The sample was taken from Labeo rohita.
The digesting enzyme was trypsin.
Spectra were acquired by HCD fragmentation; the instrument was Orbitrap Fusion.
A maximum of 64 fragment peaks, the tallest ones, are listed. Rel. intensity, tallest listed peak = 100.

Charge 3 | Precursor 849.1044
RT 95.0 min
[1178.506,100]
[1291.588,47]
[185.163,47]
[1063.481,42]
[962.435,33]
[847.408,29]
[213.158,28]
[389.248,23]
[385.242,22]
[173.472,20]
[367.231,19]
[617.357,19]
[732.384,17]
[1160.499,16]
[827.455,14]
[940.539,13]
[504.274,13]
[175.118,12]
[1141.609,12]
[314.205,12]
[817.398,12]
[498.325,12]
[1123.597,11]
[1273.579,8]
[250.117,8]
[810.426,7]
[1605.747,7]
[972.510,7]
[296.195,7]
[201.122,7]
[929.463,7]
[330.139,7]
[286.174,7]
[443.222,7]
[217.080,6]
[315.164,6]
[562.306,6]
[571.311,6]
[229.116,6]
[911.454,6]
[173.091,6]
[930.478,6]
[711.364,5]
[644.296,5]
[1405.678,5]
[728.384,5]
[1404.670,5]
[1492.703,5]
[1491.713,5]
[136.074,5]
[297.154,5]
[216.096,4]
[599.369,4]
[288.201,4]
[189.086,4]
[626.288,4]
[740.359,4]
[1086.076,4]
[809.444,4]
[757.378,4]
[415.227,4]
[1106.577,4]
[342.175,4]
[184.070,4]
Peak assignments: 175.12 -> y1 +R, 288.20 -> y2 +L, 389.25 -> y3 +T, 504.27 -> y4 +D, 617.36 -> y5 +L, 732.38 -> y6 +D, 847.41 -> y7 +D, 962.44 -> y8 +D, 1063.48 -> y9 +T, 1178.51 -> y10 +D, 1291.59 -> y11 +I, 1404.67 -> y12 +L, 1491.71 -> y13 +S, 1605.75 -> y14 +N, 213.16 -> b2 +VI, 314.21 -> b3 +T, 385.24 -> b4 +A, 498.33 -> b5 +I, 599.37 -> b6 +T, 827.46 -> b8 +NN, 940.54 -> b9 +I, 1141.61 -> b11 +NS, 1160.50 -> y10-H2O, 1273.58 -> y11-H2O, 296.20 -> b3-H2O, 367.23 -> b4-H2O, 809.44 -> b8-H2O, 810.43 -> b8-NH3, 1123.60 -> b11-H2O, 185.16 -> a2, 173.09 -> internal TA, 189.09 -> internal DT-CO, 201.12 -> internal SL, 216.10 -> internal TN, 217.08 -> internal DT, 229.12 -> internal ID, 286.17 -> internal ITA, 297.15 -> internal INS-H2O, 315.16 -> internal INS, 330.14 -> internal TNN, 342.18 -> internal NNI, 443.22 -> internal ITNN, 1405.68 -> y12 13C
Proposed peptide: VITAITNNINSLIDTDDDLDTLR [0.99]
Formula: C107H181N29O42
Theoretical neutral mass: 2544.2919 Da
Matched intensity: 84%
Observed mass: 2544.291 Da